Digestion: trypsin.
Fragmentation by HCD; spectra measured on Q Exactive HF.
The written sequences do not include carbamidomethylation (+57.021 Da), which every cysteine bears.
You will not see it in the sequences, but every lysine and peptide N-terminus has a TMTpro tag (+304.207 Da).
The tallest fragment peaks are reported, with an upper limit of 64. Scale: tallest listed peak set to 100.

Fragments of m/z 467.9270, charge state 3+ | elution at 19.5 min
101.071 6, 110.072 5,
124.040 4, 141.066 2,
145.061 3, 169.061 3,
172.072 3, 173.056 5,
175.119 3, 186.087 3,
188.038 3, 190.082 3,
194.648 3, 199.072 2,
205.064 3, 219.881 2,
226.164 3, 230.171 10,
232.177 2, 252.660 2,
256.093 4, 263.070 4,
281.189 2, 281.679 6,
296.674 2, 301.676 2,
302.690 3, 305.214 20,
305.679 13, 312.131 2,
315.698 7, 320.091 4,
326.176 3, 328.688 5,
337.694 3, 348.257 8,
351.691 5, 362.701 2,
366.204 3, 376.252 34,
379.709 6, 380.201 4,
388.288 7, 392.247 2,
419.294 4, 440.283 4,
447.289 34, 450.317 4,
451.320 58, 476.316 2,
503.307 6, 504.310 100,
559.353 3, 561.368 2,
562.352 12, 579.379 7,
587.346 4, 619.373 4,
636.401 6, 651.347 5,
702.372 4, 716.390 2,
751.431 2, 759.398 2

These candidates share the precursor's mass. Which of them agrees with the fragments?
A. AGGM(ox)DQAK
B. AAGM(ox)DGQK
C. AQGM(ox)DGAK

Candidate B, AAGM(ox)DGQK. Matched b and y ions per candidate: 3 for A, 9 for B and 5 for C.

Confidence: very strong
Assigned peaks: 101.071 -> Imm-Q; 145.061 -> internal-DG-CO; 173.056 -> internal-DG; 186.087 -> internal-GQ; 205.064 -> internal-GM(ox); 226.164 -> y(1) 2+; 263.070 -> internal-M(ox)D; 281.679 -> y(2)-NH3 2+; 305.214 -> cleaved tag; 320.091 -> internal-GM(ox)D; 348.257 -> a(1); 376.252 -> b(1); 419.294 -> a(2); 447.289 -> b(2); 451.320 -> y(1); 476.316 -> a(3); 504.310 -> b(3); 561.368 -> y(2)-H2O; 562.352 -> y(2)-NH3; 579.379 -> y(2); 587.346 -> b(4)-CH4SO; 619.373 -> y(3)-NH3; 636.401 -> y(3); 651.347 -> b(4); 702.372 -> b(5)-CH4SO; 751.431 -> y(4); 759.398 -> b(6)-CH4SO